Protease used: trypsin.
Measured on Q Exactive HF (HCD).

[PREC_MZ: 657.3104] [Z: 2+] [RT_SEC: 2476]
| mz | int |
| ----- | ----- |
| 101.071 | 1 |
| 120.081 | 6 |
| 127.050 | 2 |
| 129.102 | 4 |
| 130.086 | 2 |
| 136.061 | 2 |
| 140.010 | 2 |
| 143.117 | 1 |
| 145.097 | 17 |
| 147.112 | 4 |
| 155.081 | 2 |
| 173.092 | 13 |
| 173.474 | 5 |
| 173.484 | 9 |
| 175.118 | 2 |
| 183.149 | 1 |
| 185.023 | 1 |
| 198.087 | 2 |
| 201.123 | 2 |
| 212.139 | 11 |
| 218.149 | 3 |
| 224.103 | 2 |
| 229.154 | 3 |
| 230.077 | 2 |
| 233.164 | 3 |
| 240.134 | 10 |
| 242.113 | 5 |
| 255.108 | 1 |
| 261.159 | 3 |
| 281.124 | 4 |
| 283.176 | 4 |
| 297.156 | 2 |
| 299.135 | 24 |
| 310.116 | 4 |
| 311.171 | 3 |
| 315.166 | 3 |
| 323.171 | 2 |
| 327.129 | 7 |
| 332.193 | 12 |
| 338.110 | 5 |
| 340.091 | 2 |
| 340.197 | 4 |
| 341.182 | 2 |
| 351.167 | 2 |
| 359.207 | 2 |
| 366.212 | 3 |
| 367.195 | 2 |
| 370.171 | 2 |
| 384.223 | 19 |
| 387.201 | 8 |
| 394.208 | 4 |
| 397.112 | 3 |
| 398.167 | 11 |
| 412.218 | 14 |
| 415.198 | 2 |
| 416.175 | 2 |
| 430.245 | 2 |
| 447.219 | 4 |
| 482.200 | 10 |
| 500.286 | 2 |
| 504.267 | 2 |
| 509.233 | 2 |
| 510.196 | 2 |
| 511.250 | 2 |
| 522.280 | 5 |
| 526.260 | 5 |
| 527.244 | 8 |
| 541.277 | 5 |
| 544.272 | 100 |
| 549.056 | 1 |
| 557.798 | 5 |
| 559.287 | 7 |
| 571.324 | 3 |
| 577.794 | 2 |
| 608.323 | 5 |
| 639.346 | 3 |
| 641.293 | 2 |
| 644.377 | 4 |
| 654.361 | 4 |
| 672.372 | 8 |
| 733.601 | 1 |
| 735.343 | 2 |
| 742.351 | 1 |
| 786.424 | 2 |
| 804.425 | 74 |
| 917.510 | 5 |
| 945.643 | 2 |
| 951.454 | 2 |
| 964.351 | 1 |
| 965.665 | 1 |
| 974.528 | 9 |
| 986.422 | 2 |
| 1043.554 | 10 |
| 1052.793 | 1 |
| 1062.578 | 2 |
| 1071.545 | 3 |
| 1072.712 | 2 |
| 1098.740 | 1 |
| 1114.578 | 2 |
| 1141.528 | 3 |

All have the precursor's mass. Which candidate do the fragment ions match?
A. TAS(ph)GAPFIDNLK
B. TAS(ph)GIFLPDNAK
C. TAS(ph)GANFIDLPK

It is B, TAS(ph)GIFLPDNAK. Looking at matched b and y ions, we get 7 for A, 13 for B and 7 for C.

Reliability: very strong
Ions assigned: y1 at 147.112, y2 at 218.149, y3 at 332.193, y4 at 447.219, y5 at 544.272, y7 at 804.425, y8 at 917.510, y9 at 974.528, y10 at 1141.528, b2 at 173.092, b3 at 340.091, b4 at 397.112, b5 at 510.196, y1-18 at 129.102, y1-17 at 130.086, y2-17 at 201.123, y3-17 at 315.166, y5-18 at 526.260, y5-17 at 527.244, y6-18 at 639.346, y10-98 at 1043.554, y10-98^2+ at 522.280, y11-98 at 1114.578, y11-98^2+ at 557.798, b2-18 at 155.081, b3-98 at 242.113, b4-98 at 299.135, b5-98 at 412.218, b6-98 at 559.287, b7-98 at 672.372, a2 at 145.097, a5 at 482.200, prec-98^2+ at 608.323, int DN at 230.077, int IF-28 at 233.164, int IF at 261.159, int PDN at 327.129, int S(ph)GI at 338.110, int PDNA at 398.167, Imm-F at 120.081